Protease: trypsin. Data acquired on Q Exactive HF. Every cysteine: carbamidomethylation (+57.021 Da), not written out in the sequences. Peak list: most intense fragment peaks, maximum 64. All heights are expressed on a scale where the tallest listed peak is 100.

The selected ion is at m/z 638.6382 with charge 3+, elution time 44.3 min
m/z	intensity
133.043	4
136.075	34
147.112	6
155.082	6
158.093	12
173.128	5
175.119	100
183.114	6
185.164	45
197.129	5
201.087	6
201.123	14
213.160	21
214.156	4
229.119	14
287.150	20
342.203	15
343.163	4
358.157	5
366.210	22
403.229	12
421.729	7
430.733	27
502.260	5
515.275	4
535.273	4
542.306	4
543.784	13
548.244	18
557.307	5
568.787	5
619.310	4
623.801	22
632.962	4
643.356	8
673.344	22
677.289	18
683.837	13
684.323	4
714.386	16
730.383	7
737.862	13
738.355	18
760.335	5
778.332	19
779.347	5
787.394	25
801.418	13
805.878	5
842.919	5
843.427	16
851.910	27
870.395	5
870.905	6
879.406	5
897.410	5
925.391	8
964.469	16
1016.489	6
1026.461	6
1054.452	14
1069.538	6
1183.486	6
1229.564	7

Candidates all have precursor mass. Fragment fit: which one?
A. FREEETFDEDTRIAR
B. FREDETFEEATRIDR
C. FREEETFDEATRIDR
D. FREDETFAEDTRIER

B = FREDETFEEATRIDR.

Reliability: 0.99
Peaks accounted for: y1 (175.12); y3 (403.23); y6^2 (366.21); y7^2 (430.73); y9^2 (568.79); y10^2 (619.31); y11^2 (683.84); y13^2 (805.88); b4 (548.24); b5 (677.29); b6 (778.33); b7 (925.39); b8 (1054.45); b9 (1183.49); b14^2 (870.40); y1-NH3 (158.09); y4-NH3 (542.31); y5-NH3 (643.36); y6-NH3 (714.39); y7-NH3 (843.43); y7-H2O^2 (421.73); b2-NH3 (287.15); b6-H2O (760.34); a7 (897.41); precursor-NH3^3 (632.96); int(EA) (201.09); int(ID-CO) (201.12); int(ID) (229.12); b14^2 iso1 (870.91)